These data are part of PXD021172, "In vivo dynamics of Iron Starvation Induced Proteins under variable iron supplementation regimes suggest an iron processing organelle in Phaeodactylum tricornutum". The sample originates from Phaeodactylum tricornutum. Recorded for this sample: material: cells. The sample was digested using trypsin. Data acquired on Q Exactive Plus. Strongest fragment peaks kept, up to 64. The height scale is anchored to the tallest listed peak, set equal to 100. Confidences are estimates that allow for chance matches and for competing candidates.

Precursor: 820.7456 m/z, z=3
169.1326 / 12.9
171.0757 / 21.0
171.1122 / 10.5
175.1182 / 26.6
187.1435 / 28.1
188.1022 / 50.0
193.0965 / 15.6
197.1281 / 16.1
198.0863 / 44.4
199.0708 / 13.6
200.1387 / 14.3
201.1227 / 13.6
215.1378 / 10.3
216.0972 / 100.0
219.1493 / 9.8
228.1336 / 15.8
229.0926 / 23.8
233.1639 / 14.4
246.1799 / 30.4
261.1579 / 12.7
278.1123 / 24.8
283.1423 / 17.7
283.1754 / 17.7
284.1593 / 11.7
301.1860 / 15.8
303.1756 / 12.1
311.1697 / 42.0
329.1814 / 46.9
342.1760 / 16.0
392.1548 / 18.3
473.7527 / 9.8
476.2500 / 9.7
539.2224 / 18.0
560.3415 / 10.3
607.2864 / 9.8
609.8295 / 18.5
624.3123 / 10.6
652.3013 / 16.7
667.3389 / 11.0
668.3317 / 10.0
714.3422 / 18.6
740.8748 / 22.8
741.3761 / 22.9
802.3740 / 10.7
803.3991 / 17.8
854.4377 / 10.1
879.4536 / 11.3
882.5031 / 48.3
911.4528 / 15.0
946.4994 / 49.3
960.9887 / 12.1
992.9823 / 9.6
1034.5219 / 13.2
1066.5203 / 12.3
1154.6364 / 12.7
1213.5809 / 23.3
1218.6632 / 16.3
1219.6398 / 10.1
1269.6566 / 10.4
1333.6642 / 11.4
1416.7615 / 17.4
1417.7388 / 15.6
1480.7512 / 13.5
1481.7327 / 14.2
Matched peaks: 246.1799 y2 +VK; 560.3415 y6; 946.4994 y10; 473.7527 y10²⁺; 1218.6632 y13 +GSK; 609.8295 y13²⁺; 1333.6642 y14 +D; 667.3389 y14²⁺; 1480.7512 y15 +F; 740.8748 y15²⁺; 854.4377 y17²⁺ +NI; 911.4528 y18²⁺ +N; 992.9823 y19²⁺ +Y; 1066.5203 y20²⁺ +F; 216.0972 b2 +NT; 329.1814 b3 +L; 476.2500 b4 +F; 882.5031 y10-CH4SO; 960.9887 y19-CH4SO²⁺; 1034.5219 y20-CH4SO²⁺; 198.0863 b2-H2O; 199.0708 b2-NH3; 311.1697 b3-H2O; 188.1022 a2; 301.1860 a3; 171.1122 internal-AV; 187.1435 internal-TL-CO; 197.1281 internal-TL-H2O; 200.1387 internal-NI-CO; 215.1378 internal-TL; 228.1336 internal-NI; 229.0926 internal-NN; 233.1639 internal-LF-CO; 261.1579 internal-LF; 278.1123 internal-YN; 342.1760 internal-NNI; 392.1548 internal-YNN; 539.2224 internal-FYNN; 741.3761 y15²⁺ 13C
Proposed sequence: NTLFYNNIFDGSKPM[Oxidation]AASGAVVK
Probability correct: 0.99
Molecular formula: C110H170N28O34S | Mass error: -0.2 ppm | Intensity explained: 71% | Backbone bonds with an ion: 11 of 22 | Source protein: Uncharacterized protein (PHATRDRAFT_42904, B7FPZ3) | Location: 328-350 | Protein's organism: Phaeodactylum tricornutum | Order taken from the database: N1-T2, N7-I8, G11-K13, P14-A17, S18-V21, V22-K23